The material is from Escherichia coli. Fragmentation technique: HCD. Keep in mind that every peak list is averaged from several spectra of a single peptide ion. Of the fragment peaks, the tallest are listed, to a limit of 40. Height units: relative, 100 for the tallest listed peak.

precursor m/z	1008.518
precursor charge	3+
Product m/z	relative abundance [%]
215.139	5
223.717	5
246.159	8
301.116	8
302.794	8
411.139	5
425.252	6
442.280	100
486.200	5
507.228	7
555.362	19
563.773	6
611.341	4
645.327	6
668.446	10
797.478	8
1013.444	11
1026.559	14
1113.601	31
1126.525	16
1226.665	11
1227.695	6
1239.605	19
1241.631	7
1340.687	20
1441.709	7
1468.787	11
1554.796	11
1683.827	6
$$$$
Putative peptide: [+58.0055]-AGNDANRQELLTTLQNLSNDELLPVAR
Estimated confidence: 0.90
Modified residues: carboxymethylation on the N-terminus; Molecular formula: C126H211N39O47; Share of listed intensity explained: 68%; Backbone bonds with an ion: 11 of 26; Source protein: Phosphoenolpyruvate carboxylase (ppc, P00864); Residues: 47-73; Organism: Escherichia coli; Stretches of unproven order: A1-N3, D4-L14, N19-D20, P24-V25, A26-R27
Identified fragments:
| m/z | ion |
|---|---|
| 442.280 | y4 |
| 1113.601 | y10 |
| 1340.687 | y12 |
| 555.362 | y5 |
| 1026.559 | y9 |
| 1226.665 | y11 |
| 1468.787 | y13 |
| 668.446 | y6 |
| 246.159 | y2 |
| 797.478 | y7 |
| 301.116 | b3 |
| 425.252 | y4-NH3 |
| 1683.827 | b15 |
| 215.139 | int. LT |